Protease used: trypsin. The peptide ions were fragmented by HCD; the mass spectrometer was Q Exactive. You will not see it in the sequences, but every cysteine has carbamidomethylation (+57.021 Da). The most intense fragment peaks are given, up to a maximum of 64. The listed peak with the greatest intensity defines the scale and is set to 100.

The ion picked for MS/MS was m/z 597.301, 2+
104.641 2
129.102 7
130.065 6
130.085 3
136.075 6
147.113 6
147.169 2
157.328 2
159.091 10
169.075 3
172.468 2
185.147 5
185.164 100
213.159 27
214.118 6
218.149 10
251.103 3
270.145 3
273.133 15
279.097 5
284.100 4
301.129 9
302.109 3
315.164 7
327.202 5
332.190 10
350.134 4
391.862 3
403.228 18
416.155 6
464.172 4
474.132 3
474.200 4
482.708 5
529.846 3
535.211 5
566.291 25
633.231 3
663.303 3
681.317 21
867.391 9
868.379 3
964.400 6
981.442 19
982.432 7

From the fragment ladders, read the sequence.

With m/z 597.301 and charge 2+, the precursor has a neutral mass of 1192.587 Da.

y-ion ladder, read starting at the C-terminus, from H2O plus a proton (19.018):
y1 147.113: +128.095 = K
y2 218.149: +71.036 = A
y3 332.190: +114.041 = N
y4 403.228: +71.038 = A
y5 566.291: +163.063 = Y
y6 681.317: +115.026 = D
y7 867.391: +186.074 = W
y8 981.442: +114.051 = N
Between the last y ion and the whole peptide (MH+): 212.15 = possibly L/I + V (order not shown)

b series (read from the N-terminus; start 1.007, a proton):
b2 213.159: +212.152 = possibly L/I + V (order not shown)
b3 327.202: +114.043 = N

These singly charged ions give only part of the sequence: (212.152 Da)NWDYANAK.

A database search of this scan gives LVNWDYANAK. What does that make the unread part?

The gap of 212.152 is LV, calculated 212.152.
Whole peptide: calculated 1192.588 Da, measured 1192.587.

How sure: very strong, 99%
Ions assigned:
mz,ion
129.102,y1-H2O+
130.085,y1-NH3+
136.075,immonium Y
147.113,y1+
159.091,immonium W
185.164,a2+
213.159,b2+
214.118,VN internal
218.149,y2+
251.103,DY-CO internal
273.133,NW-CO internal
279.097,DY internal
301.129,NW internal
315.164,y3-NH3+
327.202,b3+
332.190,y3+
350.134,DYA internal
403.228,y4+
416.155,NWD internal
464.172,DYAN internal
482.708,y8-NH3++
566.291,y5+
663.303,y6-H2O+
681.317,y6+
867.391,y7+
981.442,y8+